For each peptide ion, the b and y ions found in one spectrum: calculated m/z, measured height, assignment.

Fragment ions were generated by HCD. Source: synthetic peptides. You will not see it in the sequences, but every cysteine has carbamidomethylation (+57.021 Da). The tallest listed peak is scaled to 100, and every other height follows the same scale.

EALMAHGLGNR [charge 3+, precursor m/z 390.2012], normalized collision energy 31
175.12;70 <y1>, 201.09;7 <b2>, 289.16;5 <y2>, 327.18;100 <y6(2+)>, 346.18;27 <y3>
362.70;55 <y7(2+)>, 428.22;85 <y8(2+)>, 445.21;1 <b4>, 459.27;14 <y4>, 484.76;23 <y9(2+)>
516.29;88 <y5>, 653.35;9 <y6>, 724.38;8 <y7>

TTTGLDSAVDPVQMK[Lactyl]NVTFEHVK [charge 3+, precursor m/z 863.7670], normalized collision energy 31
147.11;91 <y1>, 203.10;53 <b2>, 246.18;28 <y2>, 330.18;17 <y5(2+)>, 361.17;26 <b4>
430.24;11 <y7(2+)>, 474.26;21 <b5>, 512.28;69 <y4>, 587.32;9 <y9(2+)>, 589.28;12 <b6>
652.84;6 <y10(2+)>, 659.35;42 <y5>, 716.87;11 <y11(2+)>, 747.35;18 <b8>, 760.40;87 <y6>
766.40;5 <y12(2+)>, 814.93;100 <y13(2+)>, 846.42;42 <b9>, 872.44;21 <y14(2+)>, 915.45;3 <b17(2+)>
921.97;6 <y15(2+)>, 957.49;6 <y16(2+)>, 961.45;23 <b10>, 973.51;67 <y8>, 1058.50;9 <b11>
1058.52;9 <y18(2+)>, 1143.58;26 <y20(2+)>, 1157.57;12 <b12>, 1173.63;26 <y9>, 1194.10;15 <y21(2+)>
1285.63;2 <b13>, 1304.67;48 <y10>, 1432.73;36 <y11>, 1531.79;7 <y12>, 1628.85;23 <y13>
1743.87;4 <y14>

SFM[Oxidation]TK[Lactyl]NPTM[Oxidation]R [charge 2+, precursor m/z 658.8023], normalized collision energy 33
175.12;42 <y1>, 235.11;29 <b2>, 322.15;6 <y2>, 382.14;17 <b3>, 468.23;5 <y7(2+)>
483.19;7 <b4>, 520.25;100 <y4>, 541.75;12 <y8(2+)>, 634.30;80 <y5>, 834.41;44 <y6>
935.46;59 <y7>, 1082.50;22 <y8>

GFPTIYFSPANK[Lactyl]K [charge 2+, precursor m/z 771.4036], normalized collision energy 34
147.11;7 <y1>, 205.10;7 <b2>, 302.15;5 <b3>, 347.23;24 <y2>, 403.20;7 <b4>
461.27;23 <y3>, 513.77;1 <y8(2+)>, 516.28;5 <b5>, 532.31;7 <y4>, 629.36;100 <y5>
669.36;7 <y11(2+)>, 679.34;2 <b6>, 716.39;67 <y6>, 863.46;56 <y7>, 1010.50;2 <b9>
1026.53;88 <y8>, 1139.61;30 <y9>, 1240.66;19 <y10>, 1337.71;7 <y11>

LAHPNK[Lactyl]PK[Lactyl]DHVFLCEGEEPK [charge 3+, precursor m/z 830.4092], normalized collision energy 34
147.11;22 <y1>, 244.17;100 <y2>, 322.19;81 <b3>, 373.21;6 <y3>, 559.27;17 <y5>
641.83;20 <b10(2+)>, 691.36;10 <b11(2+)>, 733.40;9 <b6>, 764.90;7 <b12(2+)>, 821.44;9 <b13(2+)>
1145.59;16 <b9>

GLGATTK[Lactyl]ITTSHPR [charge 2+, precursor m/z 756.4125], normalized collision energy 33
171.11;18 <b2>, 175.12;16 <y1>, 228.13;34 <b3>, 272.17;60 <y2>, 299.17;8 <b4>
400.22;7 <b5>, 409.23;18 <y3>, 496.26;16 <y4>, 506.28;5 <y8(2+)>, 597.31;32 <y5>
607.33;8 <y10(2+)>, 671.36;13 <y12(2+)>, 698.36;100 <y6>, 701.38;6 <b7>, 727.90;6 <y13(2+)>
811.44;97 <y7>, 1011.56;60 <y8>, 1112.61;62 <y9>, 1213.65;46 <y10>, 1240.65;5 <b12>
1284.69;5 <y11>, 1341.71;18 <y12>

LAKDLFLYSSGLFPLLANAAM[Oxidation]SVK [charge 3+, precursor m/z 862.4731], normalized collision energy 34
147.11;24 <y1>, 185.13;5 <b2>, 246.18;10 <y2>, 333.21;22 <y3>, 428.25;3 <b4>
688.40;97 <b6>, 801.49;83 <b7>, 964.55;100 <b8>, 1277.69;55 <y12>

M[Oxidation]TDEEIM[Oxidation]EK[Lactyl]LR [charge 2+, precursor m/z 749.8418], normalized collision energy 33
175.12;100 <y1>, 249.09;10 <b2>, 288.20;5 <y2>, 617.36;5 <y4>, 764.40;9 <y5>
877.48;6 <y6>, 1006.52;7 <y7>

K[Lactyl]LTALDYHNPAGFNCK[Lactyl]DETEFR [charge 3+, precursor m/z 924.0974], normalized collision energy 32
175.12;32 <y1>, 300.19;10 <b5(2+)>, 314.21;100 <b2>, 322.19;34 <y2>, 415.26;39 <b3>
451.23;9 <y3>, 486.29;15 <b4>, 507.77;4 <b8(2+)>, 552.28;14 <y4>, 564.79;19 <b9(2+)>
613.31;3 <b10(2+)>, 677.34;5 <b12(2+)>, 681.32;41 <y5>, 714.40;5 <b6>, 750.88;9 <b13(2+)>
796.35;28 <y6>, 877.47;3 <b7>, 996.46;29 <y7>, 1128.57;24 <b9>, 1225.62;1 <b10>
1270.54;1 <y9>, 1353.68;2 <b12>, 1474.63;7 <y11>, 1500.75;5 <b13>

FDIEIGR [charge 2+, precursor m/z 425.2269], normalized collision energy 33
175.12;29 <y1>, 232.14;19 <y2>, 263.10;34 <b2>, 294.18;1 <y5(2+)>, 345.22;68 <y3>
376.19;2 <b3>, 474.27;76 <y4>, 505.23;1 <b4>, 587.35;100 <y5>, 702.38;76 <y6>